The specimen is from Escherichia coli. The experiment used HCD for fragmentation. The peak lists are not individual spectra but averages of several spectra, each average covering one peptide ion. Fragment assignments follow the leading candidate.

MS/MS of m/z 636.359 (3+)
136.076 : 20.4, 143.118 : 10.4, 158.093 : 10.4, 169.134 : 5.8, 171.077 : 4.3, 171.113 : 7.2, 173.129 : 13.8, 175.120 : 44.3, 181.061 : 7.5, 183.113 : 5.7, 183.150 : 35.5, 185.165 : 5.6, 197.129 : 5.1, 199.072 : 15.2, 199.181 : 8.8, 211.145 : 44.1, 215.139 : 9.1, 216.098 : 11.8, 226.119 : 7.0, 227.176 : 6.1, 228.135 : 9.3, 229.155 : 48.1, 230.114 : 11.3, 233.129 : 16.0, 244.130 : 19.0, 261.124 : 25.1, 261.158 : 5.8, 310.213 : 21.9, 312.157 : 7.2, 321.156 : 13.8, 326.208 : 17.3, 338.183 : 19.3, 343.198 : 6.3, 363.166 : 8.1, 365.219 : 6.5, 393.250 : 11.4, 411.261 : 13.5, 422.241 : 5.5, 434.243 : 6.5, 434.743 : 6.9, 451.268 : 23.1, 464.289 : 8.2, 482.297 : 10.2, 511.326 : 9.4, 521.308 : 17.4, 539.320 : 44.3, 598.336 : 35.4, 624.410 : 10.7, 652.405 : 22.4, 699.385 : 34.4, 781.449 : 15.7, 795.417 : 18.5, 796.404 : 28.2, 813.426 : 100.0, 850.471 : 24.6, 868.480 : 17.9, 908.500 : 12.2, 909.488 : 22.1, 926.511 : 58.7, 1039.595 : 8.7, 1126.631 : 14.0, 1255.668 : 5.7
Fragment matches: 175.12 = y1, 338.18 = y2, 451.27 = y3, 598.34 = y4, 699.39 = y5, 813.43 = y6, 926.51 = y7, 1039.60 = y8, 1126.63 = y9, 1255.67 = y10, 211.15 = b2, 310.21 = b3, 411.26 = b4, 482.30 = b5, 539.32 = b6, 652.41 = b7, 781.45 = b8, 868.48 = b9, 158.09 = y1-17, 321.16 = y2-17, 434.24 = y3-17, 795.42 = y6-18, 796.40 = y6-17, 908.50 = y7-18, 909.49 = y7-17, 393.25 = b4-18, 464.29 = b5-18, 521.31 = b6-18, 850.47 = b9-18, 183.15 = a2, 511.33 = a6, 624.41 = a7, 143.12 = internal-GI-28, 171.11 = internal-GI, 199.18 = internal-LL-28, 216.10 = internal-NT, 227.18 = internal-LL, 228.14 = internal-LN, 230.11 = internal-TAG, 261.16 = internal-FL, 343.20 = internal-TAGI, 363.17 = internal-NTF, 136.08 = imm. Y
Call: PLVTAGIESLLNTFLYR (99%)
Mods: none
Chemical formula: C89H143N21O25
Calculated mass: 1906.0564 Da
Matched intensity: 79%
Bonds covered: 15 of 16
Protein match: Ubiquinone biosynthesis accessory factor UbiJ (ubiJ, P0ADP7)
Residues: 5-21
Taxon: Escherichia coli
Residues the ladder does not order: P1-L2